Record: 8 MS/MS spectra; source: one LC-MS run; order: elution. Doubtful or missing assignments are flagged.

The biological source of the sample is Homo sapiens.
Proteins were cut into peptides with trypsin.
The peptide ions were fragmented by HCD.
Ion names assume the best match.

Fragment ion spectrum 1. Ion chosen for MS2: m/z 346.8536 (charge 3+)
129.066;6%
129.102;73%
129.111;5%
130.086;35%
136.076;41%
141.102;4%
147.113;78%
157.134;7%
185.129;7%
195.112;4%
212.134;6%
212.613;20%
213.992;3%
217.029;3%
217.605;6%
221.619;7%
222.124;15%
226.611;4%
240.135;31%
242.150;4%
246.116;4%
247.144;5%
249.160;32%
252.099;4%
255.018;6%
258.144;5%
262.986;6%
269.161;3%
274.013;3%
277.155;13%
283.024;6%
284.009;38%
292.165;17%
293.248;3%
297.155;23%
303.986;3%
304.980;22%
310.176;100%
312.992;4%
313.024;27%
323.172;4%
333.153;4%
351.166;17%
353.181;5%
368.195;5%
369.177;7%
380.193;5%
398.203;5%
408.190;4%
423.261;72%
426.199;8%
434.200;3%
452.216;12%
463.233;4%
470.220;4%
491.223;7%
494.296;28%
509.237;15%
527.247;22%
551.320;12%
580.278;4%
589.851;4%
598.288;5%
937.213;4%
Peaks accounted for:
* 147.113 = y1+ +K
* 310.176 = y2+ +Y
* 423.261 = y3+ +L
* 212.134 = y3++
* 494.296 = y4+ +A
* 551.320 = y5+ +G
* 258.144 = b2+ +EK
* 129.102 = y1-H2O+
* 130.086 = y1-NH3+
* 292.165 = y2-H2O+
* 240.135 = b2-H2O+
* 369.177 = b3-H2O+
* 470.220 = b4-H2O+
* 527.247 = b5-H2O+
* 598.288 = b6-H2O+
* 129.066 = GA internal
* 157.134 = AL-CO internal
* 185.129 = AL internal
* 242.150 = GAL internal
* 249.160 = LY-CO internal
* 277.155 = LY internal
* 136.076 = immonium Y
Top candidate: EKETGALYK (prob. 0.99)

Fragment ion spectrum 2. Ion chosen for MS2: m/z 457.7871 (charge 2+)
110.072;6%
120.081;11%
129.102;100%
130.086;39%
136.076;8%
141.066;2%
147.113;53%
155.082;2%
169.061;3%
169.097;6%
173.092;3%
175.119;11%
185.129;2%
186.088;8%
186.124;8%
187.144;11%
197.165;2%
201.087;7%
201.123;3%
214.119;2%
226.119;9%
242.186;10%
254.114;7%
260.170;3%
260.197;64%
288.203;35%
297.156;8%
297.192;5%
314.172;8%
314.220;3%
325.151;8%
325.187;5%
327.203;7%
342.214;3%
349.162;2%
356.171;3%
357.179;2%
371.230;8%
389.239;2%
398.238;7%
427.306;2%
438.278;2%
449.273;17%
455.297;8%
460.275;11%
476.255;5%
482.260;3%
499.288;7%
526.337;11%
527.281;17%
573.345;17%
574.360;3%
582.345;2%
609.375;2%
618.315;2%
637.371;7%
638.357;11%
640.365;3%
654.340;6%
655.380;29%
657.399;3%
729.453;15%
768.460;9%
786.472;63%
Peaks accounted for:
* 147.113 = y1+ +K
* 260.197 = y2+ +I
* 389.239 = y3+ +Q[Deamidated]
* 460.275 = y4+ +A
* 729.453 = y7+ +GVL
* 786.472 = y8+ +G
* 186.124 = b2+ +KG
* 342.214 = b4+ +GV
* 455.297 = b5+ +L
* 526.337 = b6+ +A
* 655.380 = b7+ +Q[Deamidated]
* 768.460 = b8+ +I
* 129.102 = y1-H2O+
* 130.086 = y1-NH3+
* 242.186 = y2-H2O+
* 371.230 = y3-H2O+
* 169.097 = b2-NH3+
* 226.119 = b3-NH3+
* 325.187 = b4-NH3+
* 637.371 = b7-H2O+
* 638.357 = b7-NH3+
* 314.220 = a4+
* 427.306 = a5+
* 449.273 = p-NH3++
* 173.092 = AQ[Deamidated]-CO internal
* 185.129 = LA internal
* 201.087 = AQ[Deamidated] internal
* 214.119 = GGV internal
* 314.172 = LAQ[Deamidated] internal
* 327.203 = GGVL internal
Top candidate: KGGVLAQ[Deamidated]IK (prob. 0.99)

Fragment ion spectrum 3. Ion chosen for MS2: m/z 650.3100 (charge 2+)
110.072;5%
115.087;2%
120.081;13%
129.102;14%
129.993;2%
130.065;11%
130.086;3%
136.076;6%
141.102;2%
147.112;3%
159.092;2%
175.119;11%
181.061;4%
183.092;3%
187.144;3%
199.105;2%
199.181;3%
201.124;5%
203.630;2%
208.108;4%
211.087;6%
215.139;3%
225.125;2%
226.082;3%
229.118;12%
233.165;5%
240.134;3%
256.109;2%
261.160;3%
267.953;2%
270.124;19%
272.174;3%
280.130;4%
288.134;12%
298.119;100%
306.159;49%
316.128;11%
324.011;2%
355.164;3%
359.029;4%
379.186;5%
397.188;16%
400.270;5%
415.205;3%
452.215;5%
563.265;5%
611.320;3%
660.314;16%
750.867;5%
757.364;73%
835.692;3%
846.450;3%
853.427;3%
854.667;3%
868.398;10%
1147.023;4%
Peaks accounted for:
* 175.119 = y1+ +R
* 306.159 = y2+ +M
* 563.265 = y5+ +AAD
* 660.314 = y6+ +P
* 757.364 = y7+ +P
* 379.186 = y7++
* 316.128 = b2+ +[Acetyl]-SW
* 415.205 = b3+ +V
* 868.398 = y8-NH3+
* 298.119 = b2-H2O+
* 397.188 = b3-H2O+
* 288.134 = a2+
* 240.134 = PAA internal
* 355.164 = PAAD internal
* 452.215 = PPAAD internal
* 159.092 = immonium W
Top candidate: [Acetyl]-SWVQPPAADMR (prob. 0.99)

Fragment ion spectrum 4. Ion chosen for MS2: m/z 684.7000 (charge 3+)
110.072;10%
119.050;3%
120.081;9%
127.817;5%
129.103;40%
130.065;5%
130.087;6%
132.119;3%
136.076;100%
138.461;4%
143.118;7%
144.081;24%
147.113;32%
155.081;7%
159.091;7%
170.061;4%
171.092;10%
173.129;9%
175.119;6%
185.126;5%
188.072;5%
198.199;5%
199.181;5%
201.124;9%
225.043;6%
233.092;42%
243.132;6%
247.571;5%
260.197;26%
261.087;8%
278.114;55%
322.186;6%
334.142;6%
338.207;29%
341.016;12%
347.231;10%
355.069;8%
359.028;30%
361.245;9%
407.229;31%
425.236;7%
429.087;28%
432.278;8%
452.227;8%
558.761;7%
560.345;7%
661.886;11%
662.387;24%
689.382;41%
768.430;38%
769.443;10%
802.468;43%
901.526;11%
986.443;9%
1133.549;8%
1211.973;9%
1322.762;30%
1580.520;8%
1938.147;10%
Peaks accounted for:
* 147.113 = y1+ +K
* 260.197 = y2+ +I
* 361.245 = y3+ +T
* 432.278 = y4+ +A
* 560.345 = y5+ +Q
* 689.382 = y6+ +E
* 802.468 = y7+ +L
* 901.526 = y8+ +V
* 1322.762 = y12+
* 661.886 = y12++
* 278.114 = b2+ +YN
* 129.103 = y1-H2O+
* 130.087 = y1-NH3+
* 261.087 = b2-NH3+
* 1133.549 = b10-NH3+
* 243.132 = LE internal
* 452.227 = LNSH internal
* 110.072 = immonium H
* 136.076 = immonium Y
* 662.387 = y12++ isotope
Top candidate: YNLNSHPPLNVLEQATIK picked at isotope +1 (prob. 0.55); alternatively YNLN[Deamidated]SHPPLNVLEQATIK (prob. 0.30)
The extra dalton could be deamidation or an isotope peak.

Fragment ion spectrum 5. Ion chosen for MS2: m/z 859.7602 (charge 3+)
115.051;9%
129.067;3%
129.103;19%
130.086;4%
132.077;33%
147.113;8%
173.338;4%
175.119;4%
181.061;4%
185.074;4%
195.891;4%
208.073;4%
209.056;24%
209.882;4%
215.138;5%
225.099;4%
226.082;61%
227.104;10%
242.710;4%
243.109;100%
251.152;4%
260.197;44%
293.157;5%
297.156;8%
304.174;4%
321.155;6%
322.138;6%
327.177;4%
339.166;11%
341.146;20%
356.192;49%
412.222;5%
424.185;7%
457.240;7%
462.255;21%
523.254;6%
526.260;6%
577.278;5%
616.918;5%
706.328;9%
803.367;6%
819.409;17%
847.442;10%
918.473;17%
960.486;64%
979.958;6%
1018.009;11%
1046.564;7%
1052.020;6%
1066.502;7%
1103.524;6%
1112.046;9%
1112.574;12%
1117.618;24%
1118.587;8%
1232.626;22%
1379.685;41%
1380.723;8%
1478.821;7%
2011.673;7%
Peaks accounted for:
* 147.113 = y1+ +K
* 577.278 = y5+
* 819.409 = y7+ +IE
* 918.473 = y8+ +V
* 1118.587 = y10+ +LS
* 1232.626 = y11+ +N
* 1379.685 = y12+ +F
* 129.103 = y1-H2O+
* 130.086 = y1-NH3+
Top candidate: AVAM[Oxidation]MHQERKFNLSVIEDPSMK (prob. 0.30); alternatively AVAMM[Oxidation]HQERKFNLSVIEDPSMK (prob. 0.25); alternatively something else (prob. 0.45)
Same sequence; the site is what is uncertain.

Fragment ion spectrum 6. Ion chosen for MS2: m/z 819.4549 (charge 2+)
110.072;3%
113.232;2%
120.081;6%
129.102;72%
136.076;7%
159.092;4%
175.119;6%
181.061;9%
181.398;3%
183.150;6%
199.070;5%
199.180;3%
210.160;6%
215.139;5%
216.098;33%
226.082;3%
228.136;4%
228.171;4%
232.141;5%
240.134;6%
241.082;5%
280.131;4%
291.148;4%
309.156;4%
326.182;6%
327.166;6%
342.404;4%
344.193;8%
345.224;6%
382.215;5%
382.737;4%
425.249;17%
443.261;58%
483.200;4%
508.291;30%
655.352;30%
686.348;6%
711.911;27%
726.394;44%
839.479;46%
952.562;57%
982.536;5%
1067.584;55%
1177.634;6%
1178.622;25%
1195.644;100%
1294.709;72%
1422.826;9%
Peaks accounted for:
* 175.119 = y1+ +R
* 232.141 = y2+ +G
* 345.224 = y3+ +L
* 508.291 = y4+ +Y
* 655.352 = y5+ +F
* 726.394 = y6+ +A
* 839.479 = y7+ +L
* 952.562 = y8+ +I
* 1067.584 = y9+ +D
* 1195.644 = y10+ +Q
* 1294.709 = y11+ +V
* 711.911 = y12++ +K
* 216.098 = b2+ +SQ
* 344.193 = b3+ +K
* 443.261 = b4+ +V
* 686.348 = b6+ +QD
* 1177.634 = y10-H2O+
* 1178.622 = y10-NH3+
* 199.070 = b2-NH3+
* 326.182 = b3-H2O+
* 327.166 = b3-NH3+
* 425.249 = b4-H2O+
* 228.136 = VQ internal
* 228.171 = KV internal
* 120.081 = immonium F
* 136.076 = immonium Y
Top candidate: SQKVQDILAFYLGR (prob. 0.99)

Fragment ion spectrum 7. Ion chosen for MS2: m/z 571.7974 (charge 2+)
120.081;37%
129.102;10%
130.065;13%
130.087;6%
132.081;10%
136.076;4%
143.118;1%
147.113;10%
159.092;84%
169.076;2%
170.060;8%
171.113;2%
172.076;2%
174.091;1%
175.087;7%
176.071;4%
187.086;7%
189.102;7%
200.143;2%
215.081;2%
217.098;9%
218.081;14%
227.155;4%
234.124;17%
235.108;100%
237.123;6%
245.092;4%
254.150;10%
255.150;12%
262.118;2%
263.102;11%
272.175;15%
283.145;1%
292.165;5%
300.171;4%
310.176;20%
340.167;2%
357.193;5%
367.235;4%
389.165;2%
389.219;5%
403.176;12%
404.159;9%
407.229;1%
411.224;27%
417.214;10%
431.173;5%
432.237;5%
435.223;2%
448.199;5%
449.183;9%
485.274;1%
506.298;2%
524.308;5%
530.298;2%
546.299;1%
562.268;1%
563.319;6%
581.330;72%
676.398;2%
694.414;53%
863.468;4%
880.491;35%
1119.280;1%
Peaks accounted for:
* 147.113 = y1+ +K
* 310.176 = y2+ +Y
* 411.224 = y3+ +T
* 524.308 = y4+ +L
* 581.330 = y5+ +G
* 694.414 = y6+ +I
* 880.491 = y7+ +W
* 263.102 = b2+ +N[Deamidated]F
* 449.183 = b3+ +W
* 562.268 = b4+ +I
* 129.102 = y1-H2O+
* 130.087 = y1-NH3+
* 292.165 = y2-H2O+
* 506.298 = y4-H2O+
* 563.319 = y5-H2O+
* 676.398 = y6-H2O+
* 863.468 = y7-NH3+
* 432.237 = y7-NH3++
* 245.092 = b2-H2O+
* 431.173 = b3-H2O+
* 235.108 = a2+
* 143.118 = IG-CO internal
* 171.113 = IG internal
* 272.175 = WI-CO internal
* 300.171 = WI internal
* 357.193 = WIG internal
* 435.223 = GLTY internal
* 120.081 = immonium F
* 136.076 = immonium Y
* 159.092 = immonium W
Top candidate: N[Deamidated]FWIGLTYK (prob. 0.99)

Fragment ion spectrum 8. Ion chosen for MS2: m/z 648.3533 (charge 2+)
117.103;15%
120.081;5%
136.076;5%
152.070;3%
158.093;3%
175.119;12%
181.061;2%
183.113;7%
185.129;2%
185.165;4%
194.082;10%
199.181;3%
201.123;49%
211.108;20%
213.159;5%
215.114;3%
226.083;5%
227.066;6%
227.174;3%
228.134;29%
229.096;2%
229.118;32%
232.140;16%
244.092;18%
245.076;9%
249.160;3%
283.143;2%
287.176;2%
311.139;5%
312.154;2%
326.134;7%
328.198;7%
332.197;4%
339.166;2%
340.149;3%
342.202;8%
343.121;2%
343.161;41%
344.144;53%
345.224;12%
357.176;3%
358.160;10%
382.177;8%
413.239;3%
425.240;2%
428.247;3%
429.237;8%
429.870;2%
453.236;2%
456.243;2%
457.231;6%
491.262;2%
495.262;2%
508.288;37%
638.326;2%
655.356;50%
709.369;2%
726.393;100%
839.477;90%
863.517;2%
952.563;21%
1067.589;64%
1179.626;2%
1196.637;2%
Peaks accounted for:
* 175.119 = y1+ +R
* 232.140 = y2+ +G
* 345.224 = y3+ +L
* 508.288 = y4+ +Y
* 655.356 = y5+ +F
* 726.393 = y6+ +A
* 839.477 = y7+ +L
* 952.563 = y8+ +I
* 1067.589 = y9+ +D
* 1196.637 = y10+ +Q[Deamidated]
* 229.118 = b2+ +VQ[Deamidated]
* 344.144 = b3+ +D
* 457.231 = b4+ +I
* 158.093 = y1-NH3+
* 215.114 = y2-NH3+
* 328.198 = y3-NH3+
* 491.262 = y4-NH3+
* 638.326 = y5-NH3+
* 709.369 = y6-NH3+
* 211.108 = b2-H2O+
* 326.134 = b3-H2O+
* 201.123 = a2+
* 429.237 = a4+
* 185.129 = LA internal
* 199.181 = IL-CO internal
* 227.174 = IL internal
* 245.076 = Q[Deamidated]D internal
* 283.143 = FY-CO internal
* 311.139 = FY internal
* 332.197 = LAF internal
* 342.202 = DIL internal
* 358.160 = Q[Deamidated]DI internal
* 382.177 = AFY internal
* 413.239 = DILA internal
* 495.262 = LAFY internal
* 120.081 = immonium F
* 136.076 = immonium Y
Top candidate: VQ[Deamidated]DILAFYLGR (prob. 0.98)